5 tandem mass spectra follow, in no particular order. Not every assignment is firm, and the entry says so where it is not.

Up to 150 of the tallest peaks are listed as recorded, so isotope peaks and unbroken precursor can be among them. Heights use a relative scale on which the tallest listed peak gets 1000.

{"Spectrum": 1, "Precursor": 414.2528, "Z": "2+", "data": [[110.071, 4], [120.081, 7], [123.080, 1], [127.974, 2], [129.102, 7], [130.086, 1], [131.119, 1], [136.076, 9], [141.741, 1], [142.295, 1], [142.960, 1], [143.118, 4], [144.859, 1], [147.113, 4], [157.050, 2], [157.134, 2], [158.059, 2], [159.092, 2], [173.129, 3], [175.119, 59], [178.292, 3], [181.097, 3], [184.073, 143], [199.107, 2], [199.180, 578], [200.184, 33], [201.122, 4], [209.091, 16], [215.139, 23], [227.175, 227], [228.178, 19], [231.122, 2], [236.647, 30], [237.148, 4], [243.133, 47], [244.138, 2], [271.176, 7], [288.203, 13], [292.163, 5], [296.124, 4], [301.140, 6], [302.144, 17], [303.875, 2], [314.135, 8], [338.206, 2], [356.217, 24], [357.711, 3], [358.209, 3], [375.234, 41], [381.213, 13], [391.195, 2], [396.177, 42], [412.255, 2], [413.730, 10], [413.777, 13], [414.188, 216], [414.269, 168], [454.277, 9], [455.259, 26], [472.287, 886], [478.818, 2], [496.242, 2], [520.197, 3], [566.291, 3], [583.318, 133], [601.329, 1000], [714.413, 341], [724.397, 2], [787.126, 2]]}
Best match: LLEPLSR
Confidence: medium
Alternative assignments: n/a
Peak labels:
* 173.129 = internal-LS-CO
* 175.119 = y1
* 199.180 = a2
* 200.184 = a2 isotope
* 201.122 = internal-LS
* 215.139 = internal-LE-CO
* 227.175 = b2
* 228.178 = b2 isotope
* 236.647 = y4 2+
* 237.148 = y4 2+ isotope
* 243.133 = internal-LE
* 244.138 = y2-H2O
* 292.163 = y5-H2O 2+
* 338.206 = b3-H2O
* 356.217 = b3
* 357.711 = y6 2+
* 358.209 = y3-NH3
* 375.234 = y3
* 454.277 = y4-H2O
* 455.259 = y4-NH3
* 472.287 = y4
* 583.318 = y5-H2O
* 601.329 = y5
* 714.413 = y6

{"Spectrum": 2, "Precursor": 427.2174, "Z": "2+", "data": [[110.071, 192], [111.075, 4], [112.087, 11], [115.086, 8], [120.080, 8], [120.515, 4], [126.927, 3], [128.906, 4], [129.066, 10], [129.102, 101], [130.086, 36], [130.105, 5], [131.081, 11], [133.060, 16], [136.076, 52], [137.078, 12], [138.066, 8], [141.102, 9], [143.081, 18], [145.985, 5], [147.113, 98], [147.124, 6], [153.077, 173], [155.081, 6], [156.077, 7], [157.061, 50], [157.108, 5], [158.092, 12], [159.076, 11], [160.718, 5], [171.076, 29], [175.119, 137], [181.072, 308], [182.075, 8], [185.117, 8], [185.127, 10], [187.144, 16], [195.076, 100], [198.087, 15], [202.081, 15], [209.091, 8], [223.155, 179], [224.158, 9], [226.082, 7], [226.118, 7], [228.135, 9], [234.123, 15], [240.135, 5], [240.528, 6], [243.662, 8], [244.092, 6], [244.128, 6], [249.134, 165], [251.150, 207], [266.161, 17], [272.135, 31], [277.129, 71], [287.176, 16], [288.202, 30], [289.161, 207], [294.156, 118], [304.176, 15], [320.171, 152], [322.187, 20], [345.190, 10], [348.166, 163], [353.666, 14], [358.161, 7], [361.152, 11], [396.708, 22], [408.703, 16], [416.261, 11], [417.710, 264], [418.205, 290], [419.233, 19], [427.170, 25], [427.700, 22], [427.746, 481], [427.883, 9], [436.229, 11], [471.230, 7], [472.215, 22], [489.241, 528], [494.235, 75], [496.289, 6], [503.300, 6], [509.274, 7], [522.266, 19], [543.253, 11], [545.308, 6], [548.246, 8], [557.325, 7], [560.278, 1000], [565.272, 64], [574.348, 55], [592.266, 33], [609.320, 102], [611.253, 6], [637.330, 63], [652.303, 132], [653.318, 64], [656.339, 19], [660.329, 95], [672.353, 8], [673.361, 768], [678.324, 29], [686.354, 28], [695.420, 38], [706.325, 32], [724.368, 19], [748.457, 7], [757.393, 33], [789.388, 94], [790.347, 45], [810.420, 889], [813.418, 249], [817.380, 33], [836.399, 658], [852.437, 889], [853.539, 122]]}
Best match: [Carbamyl]-HLAAENR
Confidence: fairly high
Alternative assignments: n/a
Mods: carbamylation on the N-terminus | Monoisotopic mass: 852.4202 Da | Mass error: +0.0 ppm | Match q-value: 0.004 | Protein's organism: Mus musculus | Residues the ladder does not order: none
Peak labels:
* 110.071 = imm H
* 111.075 = imm H isotope
* 112.087 = imm R-NH3
* 115.086 = internal-AA-CO
* 143.081 = internal-AA
* 153.077 = a1
* 157.108 = y1-H2O
* 158.092 = y1-NH3
* 175.119 = y1
* 181.072 = b1
* 182.075 = b1 isotope
* 185.127 = internal-LA
* 226.082 = internal-EN-H2O
* 244.092 = internal-EN
* 266.161 = a2
* 272.135 = y2-NH3
* 289.161 = y2
* 294.156 = b2
* 418.205 = y3
* 436.229 = b4
* 471.230 = y4-H2O
* 472.215 = y4-NH3
* 489.241 = y4
* 543.253 = y5-NH3
* 560.278 = y5
* 565.272 = b5
* 656.339 = y6-NH3
* 673.361 = y6

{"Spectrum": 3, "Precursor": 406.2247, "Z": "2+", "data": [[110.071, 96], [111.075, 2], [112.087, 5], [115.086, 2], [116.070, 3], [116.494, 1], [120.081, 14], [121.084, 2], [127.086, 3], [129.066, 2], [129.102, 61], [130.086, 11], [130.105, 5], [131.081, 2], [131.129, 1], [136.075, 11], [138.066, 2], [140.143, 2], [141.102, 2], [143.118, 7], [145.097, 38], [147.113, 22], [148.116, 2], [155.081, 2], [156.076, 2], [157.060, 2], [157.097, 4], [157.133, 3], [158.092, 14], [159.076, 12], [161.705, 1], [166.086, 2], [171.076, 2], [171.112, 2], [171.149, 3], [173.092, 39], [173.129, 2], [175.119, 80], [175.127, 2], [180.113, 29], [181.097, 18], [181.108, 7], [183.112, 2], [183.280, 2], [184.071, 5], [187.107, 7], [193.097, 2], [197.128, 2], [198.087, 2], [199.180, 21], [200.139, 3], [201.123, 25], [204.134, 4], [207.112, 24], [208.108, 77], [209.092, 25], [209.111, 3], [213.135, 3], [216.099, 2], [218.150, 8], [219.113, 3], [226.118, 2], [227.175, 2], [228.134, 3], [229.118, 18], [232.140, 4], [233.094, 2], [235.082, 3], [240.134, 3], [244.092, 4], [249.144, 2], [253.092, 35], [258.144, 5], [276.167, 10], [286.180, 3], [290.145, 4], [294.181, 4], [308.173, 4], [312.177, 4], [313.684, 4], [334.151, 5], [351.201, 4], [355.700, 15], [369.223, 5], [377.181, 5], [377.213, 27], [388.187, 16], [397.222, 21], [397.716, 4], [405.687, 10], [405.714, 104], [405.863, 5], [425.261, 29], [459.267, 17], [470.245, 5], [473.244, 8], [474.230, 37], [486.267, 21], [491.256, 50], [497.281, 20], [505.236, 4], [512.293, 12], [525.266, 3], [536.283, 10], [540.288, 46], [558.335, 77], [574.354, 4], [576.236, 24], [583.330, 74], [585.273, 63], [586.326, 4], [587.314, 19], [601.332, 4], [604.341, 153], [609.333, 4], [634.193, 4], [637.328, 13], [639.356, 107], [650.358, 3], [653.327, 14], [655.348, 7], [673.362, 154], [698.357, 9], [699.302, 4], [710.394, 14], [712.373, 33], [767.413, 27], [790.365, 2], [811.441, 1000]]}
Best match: not identified

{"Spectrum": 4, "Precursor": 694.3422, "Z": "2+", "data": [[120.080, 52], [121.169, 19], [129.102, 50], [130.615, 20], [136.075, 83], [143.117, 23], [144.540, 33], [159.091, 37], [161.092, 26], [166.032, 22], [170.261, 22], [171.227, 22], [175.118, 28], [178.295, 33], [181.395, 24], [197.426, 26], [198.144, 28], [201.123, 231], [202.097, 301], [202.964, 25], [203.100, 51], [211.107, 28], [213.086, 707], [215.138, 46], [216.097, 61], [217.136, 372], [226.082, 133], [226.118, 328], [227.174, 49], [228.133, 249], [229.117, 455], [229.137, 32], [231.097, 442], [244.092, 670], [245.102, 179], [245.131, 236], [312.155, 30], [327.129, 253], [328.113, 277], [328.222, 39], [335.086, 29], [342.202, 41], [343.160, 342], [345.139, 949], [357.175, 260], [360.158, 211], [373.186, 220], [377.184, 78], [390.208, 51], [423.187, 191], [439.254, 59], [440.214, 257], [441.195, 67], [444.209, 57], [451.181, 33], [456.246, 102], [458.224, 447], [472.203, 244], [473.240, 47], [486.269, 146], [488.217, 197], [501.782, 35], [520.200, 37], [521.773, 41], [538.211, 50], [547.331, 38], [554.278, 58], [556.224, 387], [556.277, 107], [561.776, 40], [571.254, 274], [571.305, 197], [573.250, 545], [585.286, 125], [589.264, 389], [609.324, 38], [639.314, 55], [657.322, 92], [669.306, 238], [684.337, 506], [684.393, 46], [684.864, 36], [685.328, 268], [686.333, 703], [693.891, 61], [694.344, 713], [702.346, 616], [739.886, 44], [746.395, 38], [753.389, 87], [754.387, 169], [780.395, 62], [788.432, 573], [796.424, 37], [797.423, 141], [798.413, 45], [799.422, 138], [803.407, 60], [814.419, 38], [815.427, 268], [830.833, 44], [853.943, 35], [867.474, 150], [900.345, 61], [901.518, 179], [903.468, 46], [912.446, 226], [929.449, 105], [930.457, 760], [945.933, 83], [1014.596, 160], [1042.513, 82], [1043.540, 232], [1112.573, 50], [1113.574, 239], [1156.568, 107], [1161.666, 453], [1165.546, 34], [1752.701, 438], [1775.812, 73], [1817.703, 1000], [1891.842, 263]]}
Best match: TENLMYYPISR with an M+1 precursor
Confidence: very low
Alternative assignments: TELNMYYPISR with an M+1 precursor - very low
These differ by one swap of neighbours.
Peak labels for the leading candidate:
* 136.075 = imm Y
* 175.118 = y1
* 213.086 = b2-H2O
* 231.097 = b2
* 327.129 = b3-H2O
* 328.113 = b3-NH3
* 345.139 = b3
* 357.175 = internal-ENL
* 440.214 = b4-H2O
* 441.195 = b4-NH3
* 458.224 = b4
* 488.217 = internal-ENLM
* 521.773 = y8 2+
* 571.254 = b5-H2O
* 589.264 = b5
* 685.328 = precursor-NH3 2+
* 780.395 = y6-H2O
* 798.413 = y6
* 799.422 = y6 isotope
* 929.449 = y7
* 930.457 = y7 isotope

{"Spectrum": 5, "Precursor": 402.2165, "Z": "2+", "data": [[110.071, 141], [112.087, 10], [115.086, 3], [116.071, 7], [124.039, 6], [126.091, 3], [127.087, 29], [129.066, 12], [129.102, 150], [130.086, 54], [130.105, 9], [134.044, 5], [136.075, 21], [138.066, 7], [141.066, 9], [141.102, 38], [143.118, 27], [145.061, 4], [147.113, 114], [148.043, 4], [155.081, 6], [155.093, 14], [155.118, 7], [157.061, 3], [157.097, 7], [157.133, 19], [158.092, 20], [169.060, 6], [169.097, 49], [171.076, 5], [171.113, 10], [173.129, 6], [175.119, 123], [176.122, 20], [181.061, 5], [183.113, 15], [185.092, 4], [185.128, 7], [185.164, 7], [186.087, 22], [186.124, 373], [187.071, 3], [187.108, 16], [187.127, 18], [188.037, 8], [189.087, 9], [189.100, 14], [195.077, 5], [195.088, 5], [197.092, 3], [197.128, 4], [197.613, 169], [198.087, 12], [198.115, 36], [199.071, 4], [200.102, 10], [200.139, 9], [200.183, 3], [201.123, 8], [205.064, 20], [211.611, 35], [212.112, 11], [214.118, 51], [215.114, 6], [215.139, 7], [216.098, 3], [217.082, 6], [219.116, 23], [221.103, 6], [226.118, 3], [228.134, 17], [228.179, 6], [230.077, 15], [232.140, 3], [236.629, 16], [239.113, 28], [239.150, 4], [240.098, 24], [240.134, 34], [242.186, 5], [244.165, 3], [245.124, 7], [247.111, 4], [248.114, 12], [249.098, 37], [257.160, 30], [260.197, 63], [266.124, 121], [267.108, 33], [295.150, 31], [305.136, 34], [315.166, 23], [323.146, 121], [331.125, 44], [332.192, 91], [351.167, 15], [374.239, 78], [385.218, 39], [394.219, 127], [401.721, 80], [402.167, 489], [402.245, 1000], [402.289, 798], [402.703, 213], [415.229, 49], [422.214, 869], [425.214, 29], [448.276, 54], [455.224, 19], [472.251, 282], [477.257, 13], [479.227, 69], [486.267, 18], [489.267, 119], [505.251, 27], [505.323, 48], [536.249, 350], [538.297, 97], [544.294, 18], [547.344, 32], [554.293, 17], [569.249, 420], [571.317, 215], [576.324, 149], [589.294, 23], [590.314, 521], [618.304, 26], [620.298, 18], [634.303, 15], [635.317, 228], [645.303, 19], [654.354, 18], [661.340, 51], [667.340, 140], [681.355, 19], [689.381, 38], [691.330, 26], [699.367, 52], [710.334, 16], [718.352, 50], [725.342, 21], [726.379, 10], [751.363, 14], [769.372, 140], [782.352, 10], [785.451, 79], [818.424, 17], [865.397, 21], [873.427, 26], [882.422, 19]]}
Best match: NVTN[Deamidated]NLK
Confidence: high
Alternative assignments: n/a
Mods: deamidation on N4 | Monoisotopic mass: 802.4185 Da | Mass error: -0.0 ppm | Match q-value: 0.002 | Residues the ladder does not order: none
Peak labels:
* 129.102 = y1-H2O
* 130.086 = y1-NH3
* 130.105 = y1-H2O isotope
* 147.113 = y1
* 186.124 = a2
* 187.127 = a2 isotope
* 197.092 = b2-NH3
* 214.118 = b2
* 242.186 = y2-H2O
* 260.197 = y2
* 315.166 = b3
* 331.125 = internal-TN[Deamidated]N
* 374.239 = y3
* 489.267 = y4
* 590.314 = y5
* 689.381 = y6

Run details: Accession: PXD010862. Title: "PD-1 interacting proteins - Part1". Species of origin: Mus musculus. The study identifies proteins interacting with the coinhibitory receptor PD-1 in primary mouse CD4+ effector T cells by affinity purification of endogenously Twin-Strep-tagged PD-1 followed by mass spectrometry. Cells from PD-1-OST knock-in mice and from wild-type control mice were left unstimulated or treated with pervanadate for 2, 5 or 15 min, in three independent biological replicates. Proteins were digested with trypsin. The data come from Orbitrap Fusion Lumos. Fragments with a clear isotope pattern were recalculated as singly charged ions.